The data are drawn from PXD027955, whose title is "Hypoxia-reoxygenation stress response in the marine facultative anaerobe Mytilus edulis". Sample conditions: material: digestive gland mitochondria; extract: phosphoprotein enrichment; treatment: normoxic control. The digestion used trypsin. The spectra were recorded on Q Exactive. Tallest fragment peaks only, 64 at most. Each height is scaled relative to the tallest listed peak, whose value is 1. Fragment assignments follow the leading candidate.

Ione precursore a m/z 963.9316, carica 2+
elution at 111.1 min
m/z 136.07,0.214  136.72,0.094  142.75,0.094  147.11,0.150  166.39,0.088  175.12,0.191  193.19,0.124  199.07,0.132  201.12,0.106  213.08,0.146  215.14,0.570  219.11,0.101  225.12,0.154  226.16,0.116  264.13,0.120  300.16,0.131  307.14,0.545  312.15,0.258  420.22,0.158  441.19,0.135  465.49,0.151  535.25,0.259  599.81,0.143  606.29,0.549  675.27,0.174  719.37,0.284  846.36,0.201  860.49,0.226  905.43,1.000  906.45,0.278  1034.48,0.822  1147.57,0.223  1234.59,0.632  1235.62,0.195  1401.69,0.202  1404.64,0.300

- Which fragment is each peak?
  147.11 y1, 201.12 internal LS, 215.14 a2, 225.12 b2-H2O, 307.14 y2, 312.15 b3-H2O, 420.22 y3, 441.19 b4-H2O, 535.25 y4, 606.29 y5, 675.27 b6-H2O, 719.37 y6, 905.43 y8, 1034.48 y9, 1147.57 y10, 1234.59 y11

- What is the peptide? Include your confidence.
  {"ELSESM(+15.99)SLEGEIADLC(+57.02)K": "good"}

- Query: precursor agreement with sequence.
  By calculation the m/z is 963.9372, which means an error of -5.8 ppm.